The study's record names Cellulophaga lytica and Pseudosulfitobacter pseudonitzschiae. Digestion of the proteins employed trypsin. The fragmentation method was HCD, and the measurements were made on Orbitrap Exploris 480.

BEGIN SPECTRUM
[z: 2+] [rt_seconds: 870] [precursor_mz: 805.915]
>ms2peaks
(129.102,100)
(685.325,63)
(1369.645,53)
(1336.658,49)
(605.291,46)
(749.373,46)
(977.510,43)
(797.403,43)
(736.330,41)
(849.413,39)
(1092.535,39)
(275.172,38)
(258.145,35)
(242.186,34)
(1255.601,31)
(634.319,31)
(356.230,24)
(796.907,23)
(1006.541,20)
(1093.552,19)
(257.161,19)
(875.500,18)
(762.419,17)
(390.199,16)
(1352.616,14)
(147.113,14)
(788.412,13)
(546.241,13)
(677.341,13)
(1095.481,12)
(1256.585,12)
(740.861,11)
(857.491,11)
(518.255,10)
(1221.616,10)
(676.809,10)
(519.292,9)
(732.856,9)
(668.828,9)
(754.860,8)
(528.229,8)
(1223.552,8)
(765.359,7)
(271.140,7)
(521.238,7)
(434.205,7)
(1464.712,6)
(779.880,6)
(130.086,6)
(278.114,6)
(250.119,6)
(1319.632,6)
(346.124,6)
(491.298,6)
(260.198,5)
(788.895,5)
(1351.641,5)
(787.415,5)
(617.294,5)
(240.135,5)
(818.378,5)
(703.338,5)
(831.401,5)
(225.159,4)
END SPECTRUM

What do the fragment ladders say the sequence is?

The neutral mass calculated from the precursor m/z 805.915 and charge 2+ is 1609.815 Da.

y ladder, read from the C-terminal end, beginning with water plus a proton (19.018):
y1 147.113: +128.095 = K
y2 275.172: +128.059 = Q
y3 390.199: +115.027 = D
y4 518.255: +128.056 = Q
y5 605.291: +87.036 = S
y6 736.330: +131.039 = M
y7 849.413: +113.083 = L/I
y8 977.510: +128.097 = K
y9 1092.535: +115.025 = D
y10 1255.601: +163.066 = Y
y11 1369.645: +114.044 = N
Intact peptide (MH+) less the final y ion: 241.18 = a mass that would fit K + L/I

Stepping through the b ions from the N-terminus, beginning from a proton (1.007):
b2 242.186: +241.179 = a mass that would fit K + L/I
b3 356.230: +114.044 = N
b4 519.292: +163.062 = Y
b5 634.319: +115.027 = D
b6 762.419: +128.100 = K
b7 875.500: +113.081 = L/I
b8 1006.541: +131.041 = M
b ion 1336.658: +330.117 = unidentified residues
b ion 1464.712: +128.054 = Q
(MH+ - H2O) less the final b ion: 128.10 = K

These singly charged ions give only part of the sequence: [241.179]NYDKLMSQDQK. L stands for leucine or isoleucine, which have the same mass.

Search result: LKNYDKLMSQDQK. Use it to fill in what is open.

The gap of 241.179 is LK, calculated 241.179.
The whole peptide comes to 1609.813 Da, against 1609.815 measured.

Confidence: near certain
Labelled peaks:
- y1-H2O, 129.102
- y11++, 685.325
- y11, 1369.645
- b11, 1336.658
- y5, 605.291
- y12++, 749.373
- y8, 977.510
- precursor-NH3++, 797.403
- y6, 736.330
- y7, 849.413
- y9, 1092.535
- y2, 275.172
- y2-NH3, 258.145
- b2, 242.186
- y10, 1255.601
- b5, 634.319
- b3, 356.230
- precursor-H2O++, 796.907
- b8, 1006.541
- y2-H2O, 257.161
- b7, 875.500
- b6, 762.419
- y3, 390.199
- y11-NH3, 1352.616
- y1, 147.113
- y12-NH3++, 740.861
- b7-H2O, 857.491
- y4, 518.255
- y11-NH3++, 676.809
- b4, 519.292
- b12++, 732.856
- b11++, 668.828
- internal-KNYD, 521.238
- b12, 1464.712
- y1-NH3, 130.086
- internal-NY, 278.114
- internal-NY-CO, 250.119
- b11-NH3, 1319.632
- a4, 491.298
- y11-H2O, 1351.641
- b5-NH3, 617.294
- y7-H2O, 831.401
- b2-NH3, 225.159